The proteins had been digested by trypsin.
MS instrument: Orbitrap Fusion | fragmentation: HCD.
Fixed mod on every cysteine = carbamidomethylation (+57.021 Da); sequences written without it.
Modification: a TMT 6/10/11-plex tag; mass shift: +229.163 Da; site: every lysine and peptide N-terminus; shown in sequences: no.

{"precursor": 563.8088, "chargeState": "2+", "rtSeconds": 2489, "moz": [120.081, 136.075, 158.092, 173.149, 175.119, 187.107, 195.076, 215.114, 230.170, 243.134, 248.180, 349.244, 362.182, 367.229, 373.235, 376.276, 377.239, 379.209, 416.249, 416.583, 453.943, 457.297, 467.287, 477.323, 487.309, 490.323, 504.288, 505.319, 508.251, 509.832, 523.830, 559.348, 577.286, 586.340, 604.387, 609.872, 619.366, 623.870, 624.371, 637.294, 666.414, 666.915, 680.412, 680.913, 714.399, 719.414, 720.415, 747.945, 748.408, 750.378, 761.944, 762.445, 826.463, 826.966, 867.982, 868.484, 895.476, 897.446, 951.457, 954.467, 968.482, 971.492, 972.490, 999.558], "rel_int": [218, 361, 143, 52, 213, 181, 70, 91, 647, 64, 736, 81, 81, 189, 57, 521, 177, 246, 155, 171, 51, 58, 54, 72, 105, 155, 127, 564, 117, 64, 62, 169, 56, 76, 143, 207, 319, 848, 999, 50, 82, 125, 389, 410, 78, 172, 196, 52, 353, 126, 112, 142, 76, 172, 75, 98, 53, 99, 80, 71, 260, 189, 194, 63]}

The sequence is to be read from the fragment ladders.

The neutral mass of the precursor (m/z 563.8088, 2+) is 1125.603 Da.

Series: y; read from: C-terminus; start: water plus a proton (19.018):
y1 175.119: +156.101 = R
y3 379.209: +204.090 = a gap that fits F + G (order open)
y4 508.251: +129.042 = E
y5 637.294: +129.043 = E
y6 750.378: +113.084 = L/I
What is left from the last y ion to MH+: 376.23 = F with the terminal +229.16

Starting from a proton (1.007), the b series reads from the N-terminus:
b1 377.239: +376.232 = F with the terminal +229.16
b2 490.323: +113.084 = L/I
b3 619.366: +129.043 = E
b4 748.408: +129.042 = E
b5 895.476: +147.068 = F
Between the last b ion and the whole peptide (MH+ - H2O): 213.12 = a gap that fits G + R, or N + V (order open)

Between the cleavages of b 895.476 and y 175.119, by the precursor mass: 57.02 = G

The match is FLEEFGR (calculated mass 1125.602 Da). Caveat: nothing in these steps tells L from I.

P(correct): 99%
Marked peaks:
175.12: y1+ +R
379.21: y3+ +FG
508.25: y4+ +E
637.29: y5+ +E
750.38: y6+ +L
377.24: b1+ +F
490.32: b2+ +L
619.37: b3+ +E
748.41: b4+ +E
895.48: b5+ +F
158.09: y1-NH3+
215.11: y2-NH3+
362.18: y3-NH3+
349.24: a1+
720.42: a4+
120.08: imm F
230.17: cleaved tag